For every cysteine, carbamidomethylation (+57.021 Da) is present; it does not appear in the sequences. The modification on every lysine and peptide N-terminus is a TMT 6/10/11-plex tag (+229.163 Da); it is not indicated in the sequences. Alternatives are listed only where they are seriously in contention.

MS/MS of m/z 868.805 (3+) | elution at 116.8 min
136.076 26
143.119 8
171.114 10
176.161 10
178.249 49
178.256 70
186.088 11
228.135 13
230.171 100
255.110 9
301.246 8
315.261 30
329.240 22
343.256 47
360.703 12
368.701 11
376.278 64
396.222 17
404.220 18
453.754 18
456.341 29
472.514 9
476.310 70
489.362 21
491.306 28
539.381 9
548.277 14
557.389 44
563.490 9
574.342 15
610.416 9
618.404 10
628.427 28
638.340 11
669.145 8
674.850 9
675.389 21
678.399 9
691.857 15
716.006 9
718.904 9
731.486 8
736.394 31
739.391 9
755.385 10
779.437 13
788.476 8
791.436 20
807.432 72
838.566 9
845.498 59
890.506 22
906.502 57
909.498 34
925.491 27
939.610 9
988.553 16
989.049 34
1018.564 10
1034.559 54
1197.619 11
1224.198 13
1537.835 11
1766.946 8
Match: VFPM[Dioxidation]AVQYNASLIGLTM[Oxidation]DK [90%]
Modified residues: dioxidation on M4 and oxidation on M17; Elemental formula: C111[13C]8H192N24[15N]2O34S2; Bond coverage: 12 of 18; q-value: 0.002; Neutral mass: 2603.393 Da; Order taken from the database: P3-M4, N9-I13, G14-L15
Fragment assignments: 376.278 y1, 491.306 y2, 638.340 y3, 739.391 y4, 909.498 y6, 329.240 b1, 476.310 b2, 736.394 b4, 807.432 b5, 906.502 b6, 1034.559 b7, 1197.619 b8, 574.342 y3-CH4SO, 675.389 y4-CH4SO, 788.476 y5-CH4SO, 845.498 y6-CH4SO, 301.246 a1, 779.437 a5, 136.076 immonium Y, 230.171 intact tag

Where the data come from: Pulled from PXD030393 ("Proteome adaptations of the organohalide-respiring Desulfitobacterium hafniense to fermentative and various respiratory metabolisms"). Sample source (organism): Desulfitobacterium hafniense DCB-2. Sample details: strain: DCB-2; material: cells; extract: OFF-Gel peptide fraction; fraction: 07. Cleavage enzyme: trypsin. Tandem mass spectra were obtained on Orbitrap Fusion Lumos by means of HCD fragmentation.